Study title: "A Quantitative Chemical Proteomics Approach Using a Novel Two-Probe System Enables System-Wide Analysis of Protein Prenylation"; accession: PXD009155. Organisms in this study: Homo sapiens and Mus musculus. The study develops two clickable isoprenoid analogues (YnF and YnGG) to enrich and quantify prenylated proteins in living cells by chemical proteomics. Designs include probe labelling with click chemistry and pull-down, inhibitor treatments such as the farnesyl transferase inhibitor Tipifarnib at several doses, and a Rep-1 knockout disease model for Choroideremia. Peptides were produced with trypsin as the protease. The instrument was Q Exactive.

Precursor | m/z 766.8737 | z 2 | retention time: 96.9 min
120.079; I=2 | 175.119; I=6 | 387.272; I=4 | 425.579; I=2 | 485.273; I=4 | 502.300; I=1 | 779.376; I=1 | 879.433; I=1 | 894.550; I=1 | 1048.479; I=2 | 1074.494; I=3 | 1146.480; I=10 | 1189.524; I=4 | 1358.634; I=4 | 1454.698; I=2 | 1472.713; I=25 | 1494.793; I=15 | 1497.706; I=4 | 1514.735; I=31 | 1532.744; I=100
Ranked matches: {"INVNEIFYDLVR plus a calcium ion in place of two protons (+37.947 Da), site not determined": 0.40}
Fragment matches:
120.079; I=2 "immonium F" | 175.119; I=6 "y1" | 387.272; I=4 "y3" | 425.579; I=2 "?" | 485.273; I=4 "y4-NH3" | 502.300; I=1 "y4" | 779.376; I=1 "?" | 879.433; I=1 "?" | 894.550; I=1 "?" | 1048.479; I=2 "?" | 1074.494; I=3 "y8-H2O" | 1146.480; I=10 "b9" | 1189.524; I=4 "y9-NH3" | 1358.634; I=4 "b11" | 1454.698; I=2 "?" | 1472.713; I=25 "?" | 1494.793; I=15 "?" | 1497.706; I=4 "?" | 1514.735; I=31 "?" | 1532.744; I=100 "precursor"